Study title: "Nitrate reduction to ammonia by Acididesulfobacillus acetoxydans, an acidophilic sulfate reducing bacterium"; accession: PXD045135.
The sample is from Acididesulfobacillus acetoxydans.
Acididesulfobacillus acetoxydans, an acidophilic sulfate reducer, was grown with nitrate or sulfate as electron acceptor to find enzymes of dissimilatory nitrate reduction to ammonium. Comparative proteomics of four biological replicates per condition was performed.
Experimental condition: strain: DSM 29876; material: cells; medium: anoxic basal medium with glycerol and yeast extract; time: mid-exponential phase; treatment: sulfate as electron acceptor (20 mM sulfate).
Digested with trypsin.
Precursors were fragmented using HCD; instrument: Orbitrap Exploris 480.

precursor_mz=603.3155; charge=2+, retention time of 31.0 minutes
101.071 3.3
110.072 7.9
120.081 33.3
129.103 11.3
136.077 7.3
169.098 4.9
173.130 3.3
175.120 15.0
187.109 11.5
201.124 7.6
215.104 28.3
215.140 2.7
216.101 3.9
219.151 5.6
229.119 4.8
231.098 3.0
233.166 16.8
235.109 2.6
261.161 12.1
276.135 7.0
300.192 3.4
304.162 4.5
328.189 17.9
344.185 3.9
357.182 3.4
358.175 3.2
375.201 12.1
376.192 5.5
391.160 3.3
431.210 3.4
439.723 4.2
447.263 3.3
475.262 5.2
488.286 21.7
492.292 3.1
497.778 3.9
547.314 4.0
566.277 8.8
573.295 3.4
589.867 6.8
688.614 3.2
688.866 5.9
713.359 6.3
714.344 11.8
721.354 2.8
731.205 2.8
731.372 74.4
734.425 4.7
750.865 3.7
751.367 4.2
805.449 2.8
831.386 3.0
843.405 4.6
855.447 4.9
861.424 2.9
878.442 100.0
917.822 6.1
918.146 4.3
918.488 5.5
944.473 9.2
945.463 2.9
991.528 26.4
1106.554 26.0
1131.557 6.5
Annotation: 101.071 = Q immonium, 120.081 = F immonium, 175.120 = y(1), 187.109 = a(2), 201.124 = int(DI-CO), 215.104 = b(2), 229.119 = int(DI), 233.166 = int(IF-CO), 261.161 = int(IF), 276.135 = int(FQ), 300.192 = a(3), 304.162 = y(2), 328.189 = b(3), 357.182 = y(6)-H2O++, 358.175 = y(3)-NH3, 375.201 = y(3), 431.210 = y(7)-NH3++, 439.723 = y(7)++, 447.263 = a(4), 475.262 = b(4), 488.286 = y(4), 713.359 = y(6)-H2O, 714.344 = y(6)-NH3, 731.372 = y(6), 878.442 = y(7), 991.528 = y(8), 1106.554 = y(9)
Putative peptide: VDIFQDIAER
Match confidence: 99%
Could also be: none
Molecular formula: C53H84N14O18
Monoisotopic mass: 1204.6088 Da
Precursor mass error: +6.3 ppm
Matched intensity: 73%
Cleavages seen: 8 of 9
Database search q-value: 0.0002
From protein: Stage IV sporulation protein A (DEACI_2607, A0A8S0Y3G1)
Location: 4-13
Taxon: Acididesulfobacillus acetoxydans
Stretches of unproven order: Q5-D6